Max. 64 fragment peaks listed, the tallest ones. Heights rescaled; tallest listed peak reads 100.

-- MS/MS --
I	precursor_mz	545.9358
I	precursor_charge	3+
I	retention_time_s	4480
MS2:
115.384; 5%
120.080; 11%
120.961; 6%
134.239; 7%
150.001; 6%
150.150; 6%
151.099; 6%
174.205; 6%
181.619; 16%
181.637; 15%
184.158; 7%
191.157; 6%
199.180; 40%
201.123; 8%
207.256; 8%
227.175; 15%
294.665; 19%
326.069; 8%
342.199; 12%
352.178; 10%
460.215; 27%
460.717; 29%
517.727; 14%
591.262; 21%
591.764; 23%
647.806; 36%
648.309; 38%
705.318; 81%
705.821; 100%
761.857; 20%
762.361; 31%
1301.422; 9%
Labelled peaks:
mz,ion
705.821,y11(2+) 13C
705.318,y11(2+)
199.180,a2
648.309,y10(2+) 13C
647.806,y10(2+)
762.361,y12(2+) 13C
460.717,y7(2+) 13C
460.215,y7(2+)
591.764,y9(2+) 13C
591.262,y9(2+)
761.857,y12(2+)
294.665,y4(2+)
227.175,b2
517.727,y8(2+)
342.199,b3
120.080,Imm-F
352.178,y5(2+)
Ranked matches:
1) LLDLFDSEDQRER - 0.99
Modified residues: none
Monoisotopic mass: 1634.7900 Da
Mass error: -2.7 ppm
Intensity explained: 82%
Bond coverage: 8 of 12
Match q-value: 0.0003

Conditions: The sample was sourced from Arabidopsis thaliana. Proteins were cut into peptides with trypsin. Note that the data were acquired on Orbitrap Fusion with HCD fragmentation.